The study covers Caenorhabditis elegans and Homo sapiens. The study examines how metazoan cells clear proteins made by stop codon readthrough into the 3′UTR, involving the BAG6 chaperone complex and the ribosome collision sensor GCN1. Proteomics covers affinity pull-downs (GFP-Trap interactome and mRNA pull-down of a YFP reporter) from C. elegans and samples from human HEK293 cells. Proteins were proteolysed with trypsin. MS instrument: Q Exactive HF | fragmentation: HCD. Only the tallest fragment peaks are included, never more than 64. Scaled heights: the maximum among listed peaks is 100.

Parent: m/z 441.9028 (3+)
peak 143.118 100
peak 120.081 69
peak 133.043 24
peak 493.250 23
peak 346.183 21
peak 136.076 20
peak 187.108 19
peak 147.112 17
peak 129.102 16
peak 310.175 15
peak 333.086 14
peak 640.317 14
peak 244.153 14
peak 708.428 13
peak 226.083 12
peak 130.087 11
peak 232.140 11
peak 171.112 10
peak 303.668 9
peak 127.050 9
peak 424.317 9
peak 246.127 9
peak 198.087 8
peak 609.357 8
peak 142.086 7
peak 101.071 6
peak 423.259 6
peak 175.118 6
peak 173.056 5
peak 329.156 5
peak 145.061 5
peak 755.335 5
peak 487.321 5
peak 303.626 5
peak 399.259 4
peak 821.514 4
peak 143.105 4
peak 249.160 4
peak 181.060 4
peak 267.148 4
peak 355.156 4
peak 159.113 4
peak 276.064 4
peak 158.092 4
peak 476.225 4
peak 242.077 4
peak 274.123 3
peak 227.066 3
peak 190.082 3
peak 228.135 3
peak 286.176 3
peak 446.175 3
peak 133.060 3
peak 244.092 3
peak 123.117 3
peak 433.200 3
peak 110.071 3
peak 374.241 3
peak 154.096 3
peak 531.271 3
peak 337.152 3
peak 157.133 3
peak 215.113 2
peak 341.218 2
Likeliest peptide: GLGDC[Carbamidomethyl]LVK[Carboxymethyl]IYK
Probability: 75%
Runners-up: none found
Observed mass: 1322.687 Da
Interpreted peaks: 129.102 -> y1-H2O, 130.087 -> y1-NH3, 133.043 -> immonium C(cam), 136.076 -> immonium Y, 143.118 -> a2, 147.112 -> y1, 171.112 -> b2, 228.135 -> b3, 310.175 -> y2, 333.086 -> int. GDC[Carbamidomethyl], 399.259 -> int. LVK[Carboxymethyl], 423.259 -> y3, 609.357 -> y4, 708.428 -> y5, 821.514 -> y6